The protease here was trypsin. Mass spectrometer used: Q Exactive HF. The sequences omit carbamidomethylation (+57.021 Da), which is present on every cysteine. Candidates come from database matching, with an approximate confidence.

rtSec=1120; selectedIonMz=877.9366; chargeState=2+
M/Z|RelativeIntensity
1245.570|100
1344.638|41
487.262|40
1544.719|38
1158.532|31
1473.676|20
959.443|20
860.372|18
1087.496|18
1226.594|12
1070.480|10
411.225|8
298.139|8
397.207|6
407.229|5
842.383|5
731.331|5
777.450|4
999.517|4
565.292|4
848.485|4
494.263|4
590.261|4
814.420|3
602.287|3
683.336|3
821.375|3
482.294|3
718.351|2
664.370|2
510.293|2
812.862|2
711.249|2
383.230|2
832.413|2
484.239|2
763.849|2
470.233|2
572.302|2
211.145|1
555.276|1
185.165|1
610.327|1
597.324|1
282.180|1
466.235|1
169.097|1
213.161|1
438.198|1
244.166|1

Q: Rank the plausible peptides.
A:
1. LPAEVSAQVEEDPTGGR [99%]

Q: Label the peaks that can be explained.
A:
1245.57	y12
1344.64	y13
487.26	y5
1544.72	y15
1158.53	y11
1473.68	y14
959.44	y9
860.37	y8
1087.50	y10
1070.48	y10-NH3
411.23	b4
298.14	int PAE
397.21	int PAEV
731.33	y7
602.29	y6
482.29	a5
510.29	b5
383.23	a4
484.24	int PAEVS
763.85	y15-H2O 2+
470.23	y5-NH3
211.15	b2
555.28	int PAEVSA
597.32	b6
282.18	b3
169.10	int PA

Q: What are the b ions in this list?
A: b2, b3, b4, b5 and b6.

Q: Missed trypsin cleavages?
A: Missed sites: 0.